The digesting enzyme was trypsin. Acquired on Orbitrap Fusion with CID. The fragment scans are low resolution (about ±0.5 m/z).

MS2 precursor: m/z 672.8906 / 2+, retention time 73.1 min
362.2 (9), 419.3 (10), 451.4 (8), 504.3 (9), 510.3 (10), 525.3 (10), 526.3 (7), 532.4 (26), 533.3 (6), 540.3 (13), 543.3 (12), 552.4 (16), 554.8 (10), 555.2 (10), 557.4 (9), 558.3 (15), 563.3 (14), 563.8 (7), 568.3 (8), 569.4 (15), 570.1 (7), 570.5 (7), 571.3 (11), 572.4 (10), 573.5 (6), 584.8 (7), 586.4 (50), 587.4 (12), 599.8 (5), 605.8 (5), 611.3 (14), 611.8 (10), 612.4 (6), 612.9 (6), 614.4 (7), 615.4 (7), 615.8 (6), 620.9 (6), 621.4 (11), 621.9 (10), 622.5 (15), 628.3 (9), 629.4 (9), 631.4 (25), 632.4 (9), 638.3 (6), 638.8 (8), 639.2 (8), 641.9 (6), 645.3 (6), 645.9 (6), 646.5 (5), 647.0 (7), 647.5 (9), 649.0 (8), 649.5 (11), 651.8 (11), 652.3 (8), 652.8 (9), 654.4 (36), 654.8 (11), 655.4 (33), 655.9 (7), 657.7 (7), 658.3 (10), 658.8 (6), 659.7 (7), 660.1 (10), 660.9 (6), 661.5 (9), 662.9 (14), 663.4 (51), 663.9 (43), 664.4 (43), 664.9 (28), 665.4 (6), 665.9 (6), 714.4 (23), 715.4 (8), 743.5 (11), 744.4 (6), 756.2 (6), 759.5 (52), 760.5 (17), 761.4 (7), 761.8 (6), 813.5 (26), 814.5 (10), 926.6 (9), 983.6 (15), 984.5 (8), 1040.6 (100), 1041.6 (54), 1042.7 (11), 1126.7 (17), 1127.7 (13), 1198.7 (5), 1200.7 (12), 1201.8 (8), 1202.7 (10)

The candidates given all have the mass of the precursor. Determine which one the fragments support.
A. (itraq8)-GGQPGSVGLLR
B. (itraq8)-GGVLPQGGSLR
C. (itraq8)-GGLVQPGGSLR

C fits best.

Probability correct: 95%
Fragment annotation:
- 362.2: b1
- 419.3: b2
- 504.3: a3
- 532.4: b3
- 533.3: b3 13C
- 568.3: y6-H2O
- 569.4: y6-NH3
- 586.4: y6
- 587.4: y6 13C
- 631.4: b4
- 632.4: b4 13C
- 663.4: precursor-H2O++
- 714.4: y7
- 715.4: y7 13C
- 759.5: b5
- 760.5: b5 13C
- 813.5: y8
- 814.5: y8 13C
- 926.6: y9
- 983.6: y10
- 984.5: y10 13C
- 1040.6: b9-NH3
- 1041.6: b9-NH3 13C